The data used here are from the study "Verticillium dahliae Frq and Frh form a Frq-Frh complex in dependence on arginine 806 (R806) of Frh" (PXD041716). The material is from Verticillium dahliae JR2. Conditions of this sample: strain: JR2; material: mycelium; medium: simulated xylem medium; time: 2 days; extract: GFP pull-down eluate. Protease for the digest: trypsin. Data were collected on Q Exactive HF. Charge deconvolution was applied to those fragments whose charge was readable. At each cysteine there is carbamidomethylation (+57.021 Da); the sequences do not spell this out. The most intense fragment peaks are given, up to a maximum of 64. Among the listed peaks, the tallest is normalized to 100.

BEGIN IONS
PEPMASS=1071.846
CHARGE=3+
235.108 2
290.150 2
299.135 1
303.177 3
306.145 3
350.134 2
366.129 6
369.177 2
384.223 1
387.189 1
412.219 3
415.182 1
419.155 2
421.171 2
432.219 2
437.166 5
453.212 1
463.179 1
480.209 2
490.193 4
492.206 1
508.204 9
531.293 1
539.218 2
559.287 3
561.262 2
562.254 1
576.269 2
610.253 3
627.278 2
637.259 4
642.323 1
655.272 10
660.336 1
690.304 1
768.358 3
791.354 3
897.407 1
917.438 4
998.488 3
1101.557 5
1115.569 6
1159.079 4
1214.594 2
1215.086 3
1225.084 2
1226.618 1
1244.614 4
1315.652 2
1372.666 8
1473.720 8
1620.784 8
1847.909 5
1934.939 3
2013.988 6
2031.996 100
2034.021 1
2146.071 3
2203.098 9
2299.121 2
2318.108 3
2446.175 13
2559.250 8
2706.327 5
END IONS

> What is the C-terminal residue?
R, arginine.

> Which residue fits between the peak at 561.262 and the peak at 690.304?
The difference is 129.042, which corresponds to glutamate (E), residue mass 129.043.

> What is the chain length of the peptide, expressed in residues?
Residues: 30.

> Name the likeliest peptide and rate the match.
{"SDYAAFIEN(+0.98)GIPSGGLFTGAEVPKTEEEQR": 0.99}

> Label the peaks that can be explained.
- int YA, 235.108
- int AAF, 290.150
- int PSGG, 299.135
- y2+, 303.177
- int YAA, 306.145
- int DYA, 350.134
- b3+, 366.129
- int PSGGL, 412.219
- int IEN(+0.98)G, 415.182
- b4-H2O+, 419.155
- int DYAA, 421.171
- y3+, 432.219
- b4+, 437.166
- int YAAF, 453.212
- a5+, 480.209
- b5-H2O+, 490.193
- b5+, 508.204
- int PSGGLF, 559.287
- y4+, 561.262
- a6+, 627.278
- b6-H2O+, 637.259
- b6+, 655.272
- y5+, 690.304
- b7+, 768.358
- y6+, 791.354
- b8+, 897.407
- y8-H2O+, 998.488
- y21++, 1101.557
- y9+, 1115.569
- y22++, 1159.079
- y23-H2O++, 1214.594
- y23-NH3++, 1215.086
- y10+, 1244.614
- y11+, 1315.652
- y12+, 1372.666
- y13+, 1473.720
- y14+, 1620.784
- y17+, 1847.909
- y18+, 1934.939
- y19-H2O+, 2013.988
- y19+, 2031.996
- y22-H2O+, 2299.121
- y23+, 2446.175
- y24+, 2559.250
- y25+, 2706.327

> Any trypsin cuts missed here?
Yes, 1: after K24.

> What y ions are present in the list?
y2, y3, y4, y5, y6, y9, y10, y11, y12, y13, y14, y17, y18, y19, y21, y22, y23, y24 and y25.